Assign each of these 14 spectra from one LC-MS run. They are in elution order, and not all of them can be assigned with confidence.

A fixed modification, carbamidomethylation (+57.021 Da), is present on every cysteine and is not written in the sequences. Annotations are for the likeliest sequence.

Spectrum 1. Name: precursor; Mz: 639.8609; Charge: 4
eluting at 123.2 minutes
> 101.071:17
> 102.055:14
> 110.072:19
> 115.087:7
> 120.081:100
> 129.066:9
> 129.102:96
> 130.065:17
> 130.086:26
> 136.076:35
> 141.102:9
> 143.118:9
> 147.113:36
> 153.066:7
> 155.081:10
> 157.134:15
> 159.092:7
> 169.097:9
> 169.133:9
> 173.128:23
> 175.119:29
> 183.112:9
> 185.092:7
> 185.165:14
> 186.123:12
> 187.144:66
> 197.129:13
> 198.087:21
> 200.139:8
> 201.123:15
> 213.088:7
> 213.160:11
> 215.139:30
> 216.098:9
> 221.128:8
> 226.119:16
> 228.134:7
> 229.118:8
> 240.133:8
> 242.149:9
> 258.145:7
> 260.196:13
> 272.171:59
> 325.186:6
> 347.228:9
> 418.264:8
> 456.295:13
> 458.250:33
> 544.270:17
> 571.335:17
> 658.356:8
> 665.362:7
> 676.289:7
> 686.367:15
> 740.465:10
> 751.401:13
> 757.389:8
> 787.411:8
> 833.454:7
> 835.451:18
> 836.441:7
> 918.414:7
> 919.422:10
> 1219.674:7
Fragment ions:
101.071,immonium Q
102.055,immonium E
120.081,immonium F
129.102,y1-H2O
130.086,y1-NH3
147.113,y1
187.144,a2
197.129,b2-H2O
201.123,y4-NH3^2
215.139,b2
226.119,int(PAG)
240.133,int(VAS-H2O)
258.145,int(VAS)
260.196,y2
347.228,y3
418.264,y4
665.362,y12-H2O^2
740.465,b7
751.401,y14^2
835.451,y16^2
1219.674,y11
Best candidate: TIGKLQVFPAGPQCSKVEVVASLK (very likely, 90%)
Monoisotopic mass: 2555.4145 Da; Share of listed intensity explained: 48%; Bond coverage: 9 of 23; Precursor neutral mass: 2555.414 Da

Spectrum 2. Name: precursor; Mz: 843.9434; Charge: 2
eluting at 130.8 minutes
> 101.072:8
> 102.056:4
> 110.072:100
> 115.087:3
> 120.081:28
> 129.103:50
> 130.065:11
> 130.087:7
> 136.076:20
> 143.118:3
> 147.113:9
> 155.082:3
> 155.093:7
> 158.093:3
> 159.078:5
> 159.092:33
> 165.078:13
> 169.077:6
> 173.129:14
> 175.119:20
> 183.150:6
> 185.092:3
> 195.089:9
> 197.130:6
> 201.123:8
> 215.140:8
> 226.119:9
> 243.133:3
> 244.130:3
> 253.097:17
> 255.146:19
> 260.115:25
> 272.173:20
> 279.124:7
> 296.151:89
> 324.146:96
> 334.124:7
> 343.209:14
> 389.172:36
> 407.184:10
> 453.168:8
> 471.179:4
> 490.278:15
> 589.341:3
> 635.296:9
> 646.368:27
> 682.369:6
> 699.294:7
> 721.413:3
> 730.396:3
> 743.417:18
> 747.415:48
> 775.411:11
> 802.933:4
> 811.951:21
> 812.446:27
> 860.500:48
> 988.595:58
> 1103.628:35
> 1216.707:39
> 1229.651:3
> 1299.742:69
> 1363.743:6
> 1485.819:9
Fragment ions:
110.072,immonium H
120.081,immonium F
158.093,y1-NH3
159.078,int(TG)
159.092,immonium W
175.119,y1
197.130,int(LT-H2O)
215.140,int(LT)
244.130,int(DK)
255.146,y2-NH3
272.173,y2
296.151,a2
324.146,b2
334.124,int(WM[+15.9949])
343.209,y3
407.184,b3-CH4SO
453.168,b3-H2O
471.179,b3
490.278,y4
589.341,y5
635.296,b5-CH4SO
646.368,y6
682.369,y12^2
699.294,b5
730.396,y7-NH3
743.417,y13-CH4SO^2
747.415,y7
775.411,y13^2
860.500,y8
988.595,y9
1103.628,y10
1216.707,y11
1299.742,y12-CH4SO
1363.743,y12
1485.819,y13-CH4SO
Best candidate: HWM[+15.9949]LDKLTGVFAPR (near certain, 99%)
Monoisotopic mass: 1685.8712 Da; Share of listed intensity explained: 72%; Bond coverage: 13 of 13; Precursor neutral mass: 1685.872 Da

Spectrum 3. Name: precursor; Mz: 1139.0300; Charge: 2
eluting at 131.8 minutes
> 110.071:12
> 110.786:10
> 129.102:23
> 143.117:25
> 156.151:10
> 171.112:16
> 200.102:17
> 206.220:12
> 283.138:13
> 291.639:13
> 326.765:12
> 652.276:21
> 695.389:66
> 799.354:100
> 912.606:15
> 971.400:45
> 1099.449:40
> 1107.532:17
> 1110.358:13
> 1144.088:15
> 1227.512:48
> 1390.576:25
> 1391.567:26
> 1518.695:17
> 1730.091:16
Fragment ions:
143.117,a2
171.112,b2
200.102,int(AQ)
652.276,y5
799.354,y6
971.400,y8
1099.449,y9
1227.512,y10
1390.576,y11
1518.695,y12
Best candidate: GIAQM[+15.9949]LEKYQQGDFGYCPR (very likely, 90%)
Monoisotopic mass: 2276.0354 Da; Share of listed intensity explained: 56%; Bond coverage: 8 of 18; Precursor neutral mass: 2276.045 Da

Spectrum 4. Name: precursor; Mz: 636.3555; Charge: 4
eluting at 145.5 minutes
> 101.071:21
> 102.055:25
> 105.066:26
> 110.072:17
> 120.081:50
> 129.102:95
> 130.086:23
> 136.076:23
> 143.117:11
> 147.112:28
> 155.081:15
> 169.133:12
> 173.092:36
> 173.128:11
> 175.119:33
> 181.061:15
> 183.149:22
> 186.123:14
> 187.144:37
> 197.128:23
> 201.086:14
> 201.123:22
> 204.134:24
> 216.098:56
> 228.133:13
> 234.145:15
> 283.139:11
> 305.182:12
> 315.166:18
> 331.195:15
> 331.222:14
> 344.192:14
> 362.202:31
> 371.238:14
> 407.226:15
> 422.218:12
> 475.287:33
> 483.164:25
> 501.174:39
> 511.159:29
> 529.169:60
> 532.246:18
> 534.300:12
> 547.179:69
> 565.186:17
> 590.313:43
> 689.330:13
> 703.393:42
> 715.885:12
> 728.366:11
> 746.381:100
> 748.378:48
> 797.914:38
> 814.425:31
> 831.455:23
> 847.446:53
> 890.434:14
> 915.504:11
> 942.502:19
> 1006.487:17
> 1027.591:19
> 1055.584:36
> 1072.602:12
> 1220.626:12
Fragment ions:
101.071,immonium Q
129.102,y1-H2O
130.086,y1-NH3
136.076,immonium Y
147.112,y1
173.092,y4-NH3^2
186.123,b3^2
187.144,a2
197.128,b2-H2O
204.134,y2
216.098,int(GTG)
305.182,y3
344.192,y4-H2O
362.202,y4
371.238,b3
407.226,y8-H2O^2
422.218,b7^2
475.287,y5
532.246,int(RYPD)
534.300,b4
590.313,y6
703.393,y7
728.366,b6-H2O
746.381,b6
814.425,y8-NH3
831.455,y8
942.502,b8
1027.591,a9
1055.584,b9
Best candidate: TIRYPDPVIKVNDTVQIDLGTGK (near certain, 99%)
Monoisotopic mass: 2541.3803 Da; Share of listed intensity explained: 51%; Bond coverage: 14 of 22; Precursor neutral mass: 2541.393 Da

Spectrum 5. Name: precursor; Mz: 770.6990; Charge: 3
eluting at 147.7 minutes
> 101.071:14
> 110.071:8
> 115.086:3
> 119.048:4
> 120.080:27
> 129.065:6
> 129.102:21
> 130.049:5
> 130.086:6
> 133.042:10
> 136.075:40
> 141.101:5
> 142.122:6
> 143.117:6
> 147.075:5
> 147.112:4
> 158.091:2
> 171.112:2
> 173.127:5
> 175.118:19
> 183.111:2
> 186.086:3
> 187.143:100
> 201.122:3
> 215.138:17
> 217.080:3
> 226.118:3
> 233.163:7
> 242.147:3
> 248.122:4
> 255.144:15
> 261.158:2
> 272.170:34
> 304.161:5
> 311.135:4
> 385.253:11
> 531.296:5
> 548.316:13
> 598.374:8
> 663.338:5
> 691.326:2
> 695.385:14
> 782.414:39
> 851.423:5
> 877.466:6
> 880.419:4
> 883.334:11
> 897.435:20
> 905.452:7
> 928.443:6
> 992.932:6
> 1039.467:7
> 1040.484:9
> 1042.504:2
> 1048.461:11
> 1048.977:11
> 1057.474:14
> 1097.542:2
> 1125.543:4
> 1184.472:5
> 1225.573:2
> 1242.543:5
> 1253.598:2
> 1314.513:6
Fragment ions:
101.071,immonium Q
120.080,immonium F
133.042,immonium C(cam)
136.075,immonium Y
158.091,y1-NH3
175.118,y1
186.086,int(GQ)
187.143,a2
215.138,b2
255.144,y2-NH3
272.170,y2
311.135,int(FY)
385.253,y3
531.296,y4-NH3
548.316,y4
695.385,y5
782.414,y6
877.466,a7
880.419,y7-NH3
897.435,y7
905.452,b7
1039.467,y8-H2O
1048.461,y16^2
1057.474,y8
1097.542,a9
1125.543,b9
1242.543,y10
1253.598,b10
Best candidate: TIINRFCYGQCN[+0.9840]SFYIPR (very likely, 90%); alternatively TILNRFCYGQCN[+0.9840]SFYIPR (long shot, 5%)
Monoisotopic mass: 2309.0721 Da; Share of listed intensity explained: 70%; Bond coverage: 12 of 17; Precursor neutral mass: 2309.075 Da

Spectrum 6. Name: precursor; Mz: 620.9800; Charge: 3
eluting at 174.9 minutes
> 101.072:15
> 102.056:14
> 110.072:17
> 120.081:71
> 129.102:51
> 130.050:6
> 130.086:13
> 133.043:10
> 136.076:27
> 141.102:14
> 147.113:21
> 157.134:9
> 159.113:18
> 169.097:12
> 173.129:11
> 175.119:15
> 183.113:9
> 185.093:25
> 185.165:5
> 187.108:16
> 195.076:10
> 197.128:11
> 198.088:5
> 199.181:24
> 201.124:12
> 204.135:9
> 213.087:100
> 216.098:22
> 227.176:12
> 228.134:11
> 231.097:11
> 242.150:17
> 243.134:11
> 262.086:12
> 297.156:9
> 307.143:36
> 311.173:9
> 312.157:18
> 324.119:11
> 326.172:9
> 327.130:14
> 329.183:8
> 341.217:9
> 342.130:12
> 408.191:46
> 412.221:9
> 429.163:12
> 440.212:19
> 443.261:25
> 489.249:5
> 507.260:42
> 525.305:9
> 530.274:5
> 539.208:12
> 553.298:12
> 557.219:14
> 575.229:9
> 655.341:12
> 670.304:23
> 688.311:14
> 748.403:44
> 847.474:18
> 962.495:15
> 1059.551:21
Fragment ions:
101.072,immonium Q
102.056,a1
129.102,y1-H2O
130.086,y1-NH3
133.043,immonium C(cam)
147.113,y1
173.129,int(VT-CO)
183.113,int(VT-H2O)
198.088,int(SQ-H2O)
199.181,int(LL-CO)
201.124,int(VT)
213.087,b2-H2O
216.098,int(SQ)
227.176,int(LL)
228.134,int(VGA)
231.097,b2
242.150,int(QL)
262.086,int(TC)
307.143,y2
311.173,int(SQL-H2O)
312.157,int(PDV)
326.172,int(LPD)
329.183,int(SQL)
341.217,int(VGAI)
342.130,b3-H2O
408.191,y3
429.163,b4-H2O
440.212,int(PDVGA)
489.249,y4-H2O
507.260,y4
530.274,y10^2
553.298,int(PDVGAI)
557.219,b5-H2O
575.229,b5
670.304,b6-H2O
688.311,b6
748.403,y7
847.474,y8
962.495,y9
1059.551,y10
Best candidate: ETESQLLPDVGAIVTCK via the M+1 peak (very likely, 90%)
Monoisotopic mass: 1858.9346 Da; Share of listed intensity explained: 67%; Bond coverage: 11 of 16; Precursor neutral mass: 1859.918 Da (M+1 peak)

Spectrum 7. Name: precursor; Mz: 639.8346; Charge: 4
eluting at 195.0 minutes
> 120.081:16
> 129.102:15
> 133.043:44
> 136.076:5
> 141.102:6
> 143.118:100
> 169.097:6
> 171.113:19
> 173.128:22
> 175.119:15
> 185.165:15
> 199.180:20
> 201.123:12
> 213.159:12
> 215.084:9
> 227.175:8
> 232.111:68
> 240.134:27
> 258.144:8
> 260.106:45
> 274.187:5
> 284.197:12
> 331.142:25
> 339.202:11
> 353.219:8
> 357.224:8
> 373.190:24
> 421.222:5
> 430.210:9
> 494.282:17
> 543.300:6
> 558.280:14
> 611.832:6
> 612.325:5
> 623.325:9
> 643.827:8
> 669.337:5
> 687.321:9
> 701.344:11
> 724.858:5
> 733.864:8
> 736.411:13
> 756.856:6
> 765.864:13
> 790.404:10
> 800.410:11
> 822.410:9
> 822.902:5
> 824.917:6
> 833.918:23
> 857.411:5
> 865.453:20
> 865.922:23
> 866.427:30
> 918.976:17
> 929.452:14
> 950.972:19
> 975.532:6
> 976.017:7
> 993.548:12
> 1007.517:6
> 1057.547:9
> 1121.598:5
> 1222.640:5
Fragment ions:
133.043,immonium C(cam)
143.118,a2
171.113,b2
175.119,y1
240.134,int(GIS-H2O)
258.144,int(GIS)
274.187,y2
284.197,int(LLG)
331.142,b3
357.224,y3-CH4SO
373.190,int(ICV)
421.222,y3
430.210,b4
494.282,y4-CH4SO
543.300,b5
558.280,y4
611.832,y10-CH4SO^2
623.325,y5-CH4SO
643.827,y10^2
687.321,y5
701.344,y11^2
733.864,y12-CH4SO^2
736.411,y6-CH4SO
756.856,y12-H2O^2
765.864,y12^2
790.404,y13-CH4SO^2
800.410,y6
822.410,y13^2
833.918,y14-CH4SO^2
857.411,y14-NH3^2
865.453,y7-CH4SO
865.922,y14^2
866.427,y14^2 iso1
918.976,y16-CH4SO^2
929.452,y7
950.972,y16^2
993.548,y8-CH4SO
1007.517,y17^2
1057.547,y8
1121.598,y9-CH4SO
Best candidate: GICVLLGISLEDTQKELEHM[+15.9949]VR (near certain, 99%)
Monoisotopic mass: 2555.3087 Da; Share of listed intensity explained: 66%; Bond coverage: 18 of 21; Precursor neutral mass: 2555.309 Da

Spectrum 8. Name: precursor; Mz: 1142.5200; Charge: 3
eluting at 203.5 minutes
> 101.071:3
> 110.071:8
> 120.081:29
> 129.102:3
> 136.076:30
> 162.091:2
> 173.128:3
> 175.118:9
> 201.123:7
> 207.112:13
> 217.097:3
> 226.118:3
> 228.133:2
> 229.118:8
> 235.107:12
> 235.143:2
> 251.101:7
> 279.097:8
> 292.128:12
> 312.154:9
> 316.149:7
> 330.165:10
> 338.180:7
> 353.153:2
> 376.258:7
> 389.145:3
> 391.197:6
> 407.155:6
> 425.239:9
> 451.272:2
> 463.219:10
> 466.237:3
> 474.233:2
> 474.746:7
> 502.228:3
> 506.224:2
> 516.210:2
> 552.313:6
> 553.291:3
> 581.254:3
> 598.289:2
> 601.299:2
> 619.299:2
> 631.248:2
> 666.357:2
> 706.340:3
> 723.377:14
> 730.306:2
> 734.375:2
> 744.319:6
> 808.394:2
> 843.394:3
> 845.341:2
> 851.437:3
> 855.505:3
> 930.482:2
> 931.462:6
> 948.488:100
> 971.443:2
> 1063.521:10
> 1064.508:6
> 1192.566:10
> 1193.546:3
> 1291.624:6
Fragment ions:
101.071,immonium Q
110.071,immonium H
120.081,immonium F
136.076,immonium Y
173.128,int(SL-CO)
175.118,y1
201.123,int(SL)
207.112,a2
217.097,b2-H2O
226.118,int(PQ)
228.133,int(QV)
229.118,int(LD)
235.107,b2
251.101,int(DY-CO)
279.097,int(DY)
292.128,int(YQ)
316.149,int(SLD)
338.180,y2
391.197,int(YQV)
407.155,int(DYQ)
451.272,y3
463.219,b4
466.237,y8-NH3^2
474.746,y8^2
506.224,int(DYQV)
552.313,y4
666.357,y5
723.377,y6
851.437,y7
930.482,y8-H2O
931.462,y8-NH3
948.488,y8
1063.521,y9
1192.566,y10
1291.624,y11
Best candidate: FSLDYQVITGGHYDVDCYVEDPQGNTIYR via the M+1 peak (very likely, 90%)
Monoisotopic mass: 3423.5354 Da; Share of listed intensity explained: 78%; Bond coverage: 13 of 28; Precursor neutral mass: 3424.538 Da (M+1 peak)

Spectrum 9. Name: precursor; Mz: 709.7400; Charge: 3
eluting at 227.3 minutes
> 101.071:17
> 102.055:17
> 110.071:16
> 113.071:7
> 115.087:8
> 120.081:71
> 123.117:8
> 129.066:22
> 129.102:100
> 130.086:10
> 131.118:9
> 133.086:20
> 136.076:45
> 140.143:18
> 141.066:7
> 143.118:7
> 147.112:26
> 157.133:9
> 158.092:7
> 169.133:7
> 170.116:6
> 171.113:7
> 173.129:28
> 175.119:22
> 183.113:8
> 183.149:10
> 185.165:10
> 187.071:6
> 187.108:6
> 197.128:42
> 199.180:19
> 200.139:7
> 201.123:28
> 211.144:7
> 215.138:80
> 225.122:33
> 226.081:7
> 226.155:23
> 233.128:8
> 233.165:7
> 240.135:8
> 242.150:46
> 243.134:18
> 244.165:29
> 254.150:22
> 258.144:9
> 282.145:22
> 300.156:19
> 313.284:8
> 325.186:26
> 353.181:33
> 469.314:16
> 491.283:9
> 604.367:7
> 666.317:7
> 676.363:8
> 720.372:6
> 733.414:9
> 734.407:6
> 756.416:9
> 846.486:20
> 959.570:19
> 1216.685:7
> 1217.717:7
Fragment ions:
101.071,immonium Q
102.055,a1
129.102,y1-H2O
130.086,y1-NH3
147.112,y1
215.138,a2
225.122,b2-H2O
242.150,int(IGA)
243.134,b2
258.144,y2-H2O
282.145,b3-H2O
300.156,b3
353.181,b4-H2O
491.283,y4
604.367,y5
733.414,y6
756.416,y14-H2O^2
846.486,y7
959.570,y8
Best candidate: EIGAILQNAGTVILELSKEK via the M+1 peak (very likely, 85%); alternatively something else (long shot, 15%)
Monoisotopic mass: 2125.1994 Da; Share of listed intensity explained: 43%; Bond coverage: 8 of 19; Precursor neutral mass: 2126.198 Da (M+1 peak)

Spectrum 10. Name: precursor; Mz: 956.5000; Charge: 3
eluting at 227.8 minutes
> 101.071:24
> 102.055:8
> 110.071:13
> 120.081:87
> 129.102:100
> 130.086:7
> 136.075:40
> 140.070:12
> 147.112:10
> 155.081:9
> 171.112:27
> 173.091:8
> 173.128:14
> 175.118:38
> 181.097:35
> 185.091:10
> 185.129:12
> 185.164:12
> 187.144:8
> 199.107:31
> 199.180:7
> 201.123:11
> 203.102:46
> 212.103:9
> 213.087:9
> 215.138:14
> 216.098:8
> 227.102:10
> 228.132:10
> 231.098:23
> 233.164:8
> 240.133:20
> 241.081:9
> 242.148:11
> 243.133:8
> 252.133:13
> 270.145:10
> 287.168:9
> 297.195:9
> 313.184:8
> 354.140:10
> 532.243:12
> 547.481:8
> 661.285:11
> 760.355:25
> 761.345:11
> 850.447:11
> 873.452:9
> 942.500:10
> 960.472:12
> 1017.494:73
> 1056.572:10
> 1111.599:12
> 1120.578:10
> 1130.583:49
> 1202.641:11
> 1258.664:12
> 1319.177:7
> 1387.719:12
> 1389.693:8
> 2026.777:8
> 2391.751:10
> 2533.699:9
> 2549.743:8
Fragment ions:
101.071,immonium Q
102.055,immonium E
175.118,y1
203.102,a2
213.087,b2-H2O
231.098,b2
252.133,int(PTA-H2O)
270.145,int(PTA)
313.184,int(ALQ)
532.243,y4
661.285,y5
760.355,y6
850.447,y15^2
873.452,y7
942.500,y17^2
960.472,y8
1017.494,y9
1056.572,y19^2
1111.599,y20-H2O^2
1120.578,y20^2
1130.583,y10
1258.664,y11
1319.177,y24^2
1387.719,y12
Best candidate: TEPTAQQN[+0.9840]LALQLAEKLGSLVENNER (likely, 80%); alternatively TEPTAQQ[+0.9840]NLALQLAEKLGSLVENNER (long shot, 10%); alternatively TEPTAQQNLALQLAEKLGSLVENNER via the M+1 peak (long shot, 5%)
Precursor neutral mass: 2866.478 Da

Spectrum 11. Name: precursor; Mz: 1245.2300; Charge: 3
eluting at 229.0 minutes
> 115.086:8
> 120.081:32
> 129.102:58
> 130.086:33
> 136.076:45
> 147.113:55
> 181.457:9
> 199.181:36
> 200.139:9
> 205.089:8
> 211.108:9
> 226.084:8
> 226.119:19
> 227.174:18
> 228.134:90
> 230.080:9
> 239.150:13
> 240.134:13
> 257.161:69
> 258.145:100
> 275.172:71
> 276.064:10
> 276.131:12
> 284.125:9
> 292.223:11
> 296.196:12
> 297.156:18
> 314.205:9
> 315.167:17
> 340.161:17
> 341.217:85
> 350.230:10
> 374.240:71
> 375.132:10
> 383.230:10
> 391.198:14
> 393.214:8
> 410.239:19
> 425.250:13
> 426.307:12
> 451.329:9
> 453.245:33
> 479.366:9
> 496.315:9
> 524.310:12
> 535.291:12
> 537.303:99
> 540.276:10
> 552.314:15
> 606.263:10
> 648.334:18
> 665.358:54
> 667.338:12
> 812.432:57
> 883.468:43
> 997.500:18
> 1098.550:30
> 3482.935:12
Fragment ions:
120.081,immonium F
129.102,y1-H2O
130.086,y1-NH3
136.076,immonium Y
147.113,y1
200.139,int(LN-CO)
226.119,int(PQ)
228.134,int(LN)
230.080,int(ND)
257.161,y2-H2O
258.145,y2-NH3
275.172,y2
276.064,int(DC)
297.156,int(NLS-H2O)
315.167,int(NLS)
340.161,int(PQN)
341.217,int(LNL)
374.240,y3
375.132,int(VDC)
383.230,b3
391.198,int(QYV)
453.245,int(PQNL)
496.315,b4
537.303,y4
552.314,int(PQNLV)
648.334,y5-NH3
665.358,y5
667.338,int(PQNLVD)
812.432,y6
883.468,y7
997.500,y8
1098.550,y9
Best candidate: [+42.0106]-LLNLSPQNLVDCVSENDGCGGGYMTNAFQYVQK (very likely, 90%)
Monoisotopic mass: 3732.6858 Da; Share of listed intensity explained: 80%; Bond coverage: 11 of 32; Precursor neutral mass: 3732.668 Da

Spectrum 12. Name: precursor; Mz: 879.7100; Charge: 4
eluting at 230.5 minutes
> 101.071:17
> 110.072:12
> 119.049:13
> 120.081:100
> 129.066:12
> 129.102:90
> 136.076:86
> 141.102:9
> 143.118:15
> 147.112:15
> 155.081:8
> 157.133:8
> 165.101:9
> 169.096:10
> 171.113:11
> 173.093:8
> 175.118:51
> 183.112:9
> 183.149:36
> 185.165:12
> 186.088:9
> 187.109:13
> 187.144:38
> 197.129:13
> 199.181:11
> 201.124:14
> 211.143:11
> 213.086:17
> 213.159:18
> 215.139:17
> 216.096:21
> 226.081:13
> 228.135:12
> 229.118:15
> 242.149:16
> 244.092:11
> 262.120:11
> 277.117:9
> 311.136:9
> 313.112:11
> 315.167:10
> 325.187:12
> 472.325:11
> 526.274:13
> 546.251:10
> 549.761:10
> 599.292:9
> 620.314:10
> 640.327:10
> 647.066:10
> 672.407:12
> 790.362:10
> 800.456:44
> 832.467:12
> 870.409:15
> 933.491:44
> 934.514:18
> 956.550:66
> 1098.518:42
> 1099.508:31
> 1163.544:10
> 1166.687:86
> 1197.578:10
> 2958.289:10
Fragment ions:
101.071,immonium Q
110.072,immonium H
120.081,immonium F
129.066,int(GA)
136.076,immonium Y
143.118,a2
155.081,int(AT-H2O)
169.096,int(VS-H2O)
171.113,b2
173.093,int(AT)
175.118,y1
183.149,int(PI-CO)
187.109,int(VS)
201.124,int(DL-CO)
211.143,int(PI)
216.096,int(SQ)
228.135,int(VQ)
229.118,int(DL)
242.149,b3
311.136,int(FY)
315.167,int(VSQ)
472.325,y4
526.274,b5
549.761,b11^2
599.292,b12^2
672.407,y6
800.456,y7
870.409,b9
956.550,y9
1098.518,b11
1166.687,y11
1197.578,b12
Best candidate: VAAHFGATDLDVAN[+0.9840]FYVSQLQTPIGVQAEALLR (toss-up, 45%); alternatively VAAHFGATDLDVANFYVSQ[+0.9840]LQTPIGVQAEALLR (long shot, 20%); alternatively VAAHFGATDLDVANFYVSQLQ[+0.9840]TPIGVQAEALLR (long shot, 20%); alternatively VAAHFGATDLDVANFYVSQLQTPIGVQAEALLR via the M+1 peak (long shot, 5%)
Precursor neutral mass: 3514.811 Da

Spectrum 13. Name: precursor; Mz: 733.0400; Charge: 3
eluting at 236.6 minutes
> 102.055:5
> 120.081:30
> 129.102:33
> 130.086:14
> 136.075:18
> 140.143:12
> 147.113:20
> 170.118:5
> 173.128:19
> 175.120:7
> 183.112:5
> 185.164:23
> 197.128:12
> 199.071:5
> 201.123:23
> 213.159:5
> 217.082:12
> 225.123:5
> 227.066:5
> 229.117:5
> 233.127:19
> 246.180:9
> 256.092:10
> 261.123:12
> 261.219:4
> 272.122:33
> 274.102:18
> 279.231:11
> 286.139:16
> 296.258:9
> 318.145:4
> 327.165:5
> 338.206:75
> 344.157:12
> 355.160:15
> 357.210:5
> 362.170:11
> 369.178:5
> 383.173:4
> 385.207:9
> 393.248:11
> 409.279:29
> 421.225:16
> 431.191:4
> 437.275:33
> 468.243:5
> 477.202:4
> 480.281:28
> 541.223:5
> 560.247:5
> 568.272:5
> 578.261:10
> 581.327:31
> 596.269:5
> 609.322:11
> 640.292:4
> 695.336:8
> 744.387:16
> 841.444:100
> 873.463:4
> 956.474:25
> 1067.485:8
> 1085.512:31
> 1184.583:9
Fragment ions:
102.055,immonium E
120.081,immonium F
129.102,y1-H2O
130.086,y1-NH3
136.075,immonium Y
147.113,y1
173.128,int(TV-CO)
183.112,int(TV-H2O)
185.164,int(LV-CO)
197.128,y3^2
199.071,int(DT-H2O)
201.123,int(TV)
213.159,int(LV)
217.082,int(DT)
225.123,b2-NH3
229.117,int(DI)
233.127,int(PY-CO)
246.180,y2
256.092,int(GDT-H2O)
261.123,int(PY)
272.122,int(VGD)
274.102,int(GDT)
286.139,int(GDI)
338.206,b3-NH3
344.157,int(PYT-H2O)
362.170,int(PYT)
385.207,int(LVGD)
393.248,y3
421.225,y7^2
437.275,b4-NH3
480.281,y4
581.327,y5
596.269,int(PYTSF)
609.322,b6-NH3
695.336,int(PYTSFV)
744.387,y6
841.444,y7
956.474,y8
1085.512,y9
1184.583,y10
Best candidate: QILVGDIGDTVEDPYTSFVK via the M+1 peak (likely, 75%); alternatively Q[+0.9840]ILVGDIGDTVEDPYTSFVK (long shot, 10%)
Precursor neutral mass: 2196.098 Da (M+1 peak)

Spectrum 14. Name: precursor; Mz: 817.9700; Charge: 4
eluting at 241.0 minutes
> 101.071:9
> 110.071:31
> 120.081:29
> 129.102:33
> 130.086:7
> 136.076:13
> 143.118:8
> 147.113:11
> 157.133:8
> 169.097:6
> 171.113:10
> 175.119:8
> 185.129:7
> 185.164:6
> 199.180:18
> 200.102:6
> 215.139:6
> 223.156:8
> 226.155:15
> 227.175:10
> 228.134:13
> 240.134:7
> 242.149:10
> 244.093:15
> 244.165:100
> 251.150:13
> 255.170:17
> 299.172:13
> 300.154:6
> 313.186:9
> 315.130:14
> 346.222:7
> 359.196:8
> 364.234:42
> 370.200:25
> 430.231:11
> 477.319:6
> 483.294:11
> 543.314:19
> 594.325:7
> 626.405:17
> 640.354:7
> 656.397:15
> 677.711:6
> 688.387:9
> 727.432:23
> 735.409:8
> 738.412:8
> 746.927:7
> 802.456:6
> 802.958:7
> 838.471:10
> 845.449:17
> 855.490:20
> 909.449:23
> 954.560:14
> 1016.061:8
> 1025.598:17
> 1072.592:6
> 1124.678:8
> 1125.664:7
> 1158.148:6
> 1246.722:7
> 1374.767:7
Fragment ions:
101.071,immonium Q
110.071,immonium H
129.102,y1-H2O
130.086,y1-NH3
143.118,int(VA-CO)
147.113,y1
157.133,int(AI-CO)
171.113,int(VA)
185.129,int(AI)
199.180,a2
200.102,int(QA)
223.156,int(LH-CO)
226.155,y2-H2O
227.175,b2
228.134,int(IN)
242.149,int(LQ)
244.093,int(NE)
244.165,y2
251.150,int(LH)
299.172,int(AVQ)
300.154,int(IAD)
313.186,int(QAI)
315.130,int(NEA)
346.222,b3-H2O
359.196,y3
364.234,b3
430.231,y4
477.319,b4
543.314,y5
656.397,y6
677.711,b17^3
727.432,y7
735.409,b6
738.412,b12^2
802.456,b13^2
802.958,b13^2 iso1
838.471,y8-NH3
855.490,y8
954.560,y9
1016.061,b17^2
1025.598,y10
1072.592,b18^2
1124.678,y11
1246.722,b10
1374.767,b11
Best candidate: LLHIEELRELQTKINEAIVAVQAIIADPK via the M+1 peak (toss-up, 45%); alternatively LLHIEELRELQTKIN[+0.9840]EAIVAVQAIIADPK (toss-up, 40%)
Precursor neutral mass: 3267.851 Da (M+1 peak)

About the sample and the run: Sample organism: Homo sapiens. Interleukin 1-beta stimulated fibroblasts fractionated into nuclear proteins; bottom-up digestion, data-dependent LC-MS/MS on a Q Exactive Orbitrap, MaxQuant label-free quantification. The sample: material: fibroblast cells; treatment: interleukin 1-beta; extract: nuclear protein fraction; method: data-dependent LC-MS/MS, Q Exactive, label-free. Digested with trypsin. Fragmentation method: HCD.